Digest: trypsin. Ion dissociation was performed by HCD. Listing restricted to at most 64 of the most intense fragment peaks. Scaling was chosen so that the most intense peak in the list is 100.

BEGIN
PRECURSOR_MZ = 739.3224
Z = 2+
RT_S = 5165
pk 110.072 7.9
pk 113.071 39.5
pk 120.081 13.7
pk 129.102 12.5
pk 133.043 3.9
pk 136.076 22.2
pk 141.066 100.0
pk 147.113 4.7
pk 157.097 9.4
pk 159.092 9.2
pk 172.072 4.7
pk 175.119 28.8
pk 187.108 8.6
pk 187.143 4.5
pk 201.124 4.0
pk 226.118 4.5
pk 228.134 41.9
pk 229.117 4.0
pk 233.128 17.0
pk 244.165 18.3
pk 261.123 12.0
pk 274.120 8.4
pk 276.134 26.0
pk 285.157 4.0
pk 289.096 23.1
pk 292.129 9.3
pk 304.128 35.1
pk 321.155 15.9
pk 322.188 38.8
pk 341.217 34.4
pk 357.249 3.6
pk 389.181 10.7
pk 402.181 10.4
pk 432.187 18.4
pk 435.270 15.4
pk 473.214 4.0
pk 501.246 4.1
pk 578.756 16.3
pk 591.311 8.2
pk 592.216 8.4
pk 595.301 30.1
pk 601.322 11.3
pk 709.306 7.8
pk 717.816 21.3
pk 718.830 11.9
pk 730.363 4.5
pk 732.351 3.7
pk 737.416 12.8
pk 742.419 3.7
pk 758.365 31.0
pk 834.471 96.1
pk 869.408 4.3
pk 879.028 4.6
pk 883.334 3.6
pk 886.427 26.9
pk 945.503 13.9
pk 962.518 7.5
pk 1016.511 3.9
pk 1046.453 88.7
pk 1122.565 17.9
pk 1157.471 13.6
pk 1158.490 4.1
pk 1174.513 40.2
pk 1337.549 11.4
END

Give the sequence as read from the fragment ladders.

The uncharged mass of the precursor at m/z 739.3224 (2+) is 1476.630 Da.

The y series goes from the C-terminus, and its starting value is water plus a proton (19.018):
y1 175.119: +156.101 = R
y2 322.188: +147.069 = F
y3 435.270: +113.082 = L/I
y4 595.301: +160.031 = C(+57.02)
y5 758.365: +163.064 = Y
y6 886.427: +128.062 = Q
y7 1046.453: +160.026 = C(+57.02)
y8 1174.513: +128.060 = Q
Step from the final y ion to the whole peptide (MH+): 303.12 = maybe M(+15.99) + R; order not shown

b fragments, read from the N-terminus, starting with one proton (1.007):
b1 141.066: +140.059 = P with the terminal +43.01
b2 304.128: +163.062 = Y
b3 432.187: +128.059 = Q
b4 592.216: +160.029 = C(+57.02)
b6 883.334: +291.118 = maybe Q + Y; order not shown

Record: peptide [+43.0058]-PYQC[+57.0215]QYC[+57.0215]IFR, matched; mass 1476.628 Da, calculated. These steps cannot tell L from I.

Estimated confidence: firm
Ions assigned: 175.119 y1, 322.188 y2, 435.270 y3, 595.301 y4, 758.365 y5, 886.427 y6, 1046.453 y7, 1174.513 y8, 141.066 b1, 304.128 b2, 432.187 b3, 592.216 b4, 883.334 b6, 113.071 a1, 276.134 a2, 274.120 internal-C[+57.0215]I, 289.096 internal-QC[+57.0215], 292.129 internal-YQ, 120.081 imm(F), 133.043 imm(C(cam)), 136.076 imm(Y)